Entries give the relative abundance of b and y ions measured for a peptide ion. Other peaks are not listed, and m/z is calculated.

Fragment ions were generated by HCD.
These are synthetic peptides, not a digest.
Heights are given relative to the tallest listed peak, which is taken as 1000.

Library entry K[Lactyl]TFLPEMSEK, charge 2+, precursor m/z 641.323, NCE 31
[147.113,245] y1
[276.155,65] y2
[302.171,318] b2
[360.665,7] y6^2
[363.187,113] y3
[394.713,5] b6^2
[449.239,390] b3
[494.228,187] y4
[562.324,32] b4
[720.323,1000] y6
[788.419,16] b6
[833.407,143] y7
[980.476,328] y8
[1081.523,264] y9
[1135.534,6] b9

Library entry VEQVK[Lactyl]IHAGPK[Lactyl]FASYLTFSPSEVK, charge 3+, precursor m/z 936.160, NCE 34
[147.113,211] y1
[229.118,435] b2
[246.181,189] y2
[357.177,544] b3
[456.245,130] b4
[559.309,1000] y5
[646.341,666] y6
[656.361,108] b5
[666.370,62] b11^2
[769.445,64] b6
[793.409,456] y7
[894.457,851] y8
[906.504,109] b7
[1007.536,481] b17^2
[1007.541,481] y9
[1019.518,135] y18^2
[1034.563,211] b9
[1170.604,231] y10
[1176.118,162] y20^2
[1257.636,277] y11
[1328.673,250] y12
[1331.732,78] b11
[1475.742,114] y13
[1478.800,82] b12
[1636.869,78] b14
[1829.932,74] y16

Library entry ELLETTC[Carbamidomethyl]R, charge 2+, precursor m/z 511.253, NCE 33
[175.119,138] y1
[243.134,446] b2
[269.126,8] y4^2
[335.150,84] y2
[356.218,28] b3
[390.189,14] y6^2
[436.197,247] y3
[537.245,913] y4
[666.288,1000] y5
[779.372,858] y6
[892.456,29] y7